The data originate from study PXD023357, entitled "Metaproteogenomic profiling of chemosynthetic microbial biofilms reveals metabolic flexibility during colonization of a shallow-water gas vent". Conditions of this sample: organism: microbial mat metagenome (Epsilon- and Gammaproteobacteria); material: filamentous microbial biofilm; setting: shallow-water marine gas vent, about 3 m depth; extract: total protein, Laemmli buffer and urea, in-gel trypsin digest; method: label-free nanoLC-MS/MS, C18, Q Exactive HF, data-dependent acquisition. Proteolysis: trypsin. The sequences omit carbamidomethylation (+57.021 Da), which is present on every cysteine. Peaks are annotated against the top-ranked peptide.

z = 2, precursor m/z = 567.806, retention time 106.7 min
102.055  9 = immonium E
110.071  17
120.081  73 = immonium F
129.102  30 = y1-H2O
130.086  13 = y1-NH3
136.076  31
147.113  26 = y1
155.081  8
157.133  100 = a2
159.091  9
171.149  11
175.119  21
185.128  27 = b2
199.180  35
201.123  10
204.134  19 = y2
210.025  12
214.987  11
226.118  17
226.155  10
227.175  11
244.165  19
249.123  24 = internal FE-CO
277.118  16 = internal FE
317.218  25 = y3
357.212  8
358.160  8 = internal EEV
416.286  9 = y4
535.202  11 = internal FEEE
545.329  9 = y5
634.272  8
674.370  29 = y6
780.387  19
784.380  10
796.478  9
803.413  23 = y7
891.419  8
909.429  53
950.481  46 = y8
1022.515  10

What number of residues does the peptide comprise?
Peptide length = 10 residues.

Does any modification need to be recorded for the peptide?
No modification to report.

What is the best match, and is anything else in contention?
{"AIFEEEVLGK": 0.99}

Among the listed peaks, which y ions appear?
y1, y2, y3, y4, y5, y6, y7 and y8.

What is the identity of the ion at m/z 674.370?
The annotation at m/z 674.370 is y6, which stands for the last 6 residues (EEVLGK), charge 1+.

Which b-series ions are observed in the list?
b2.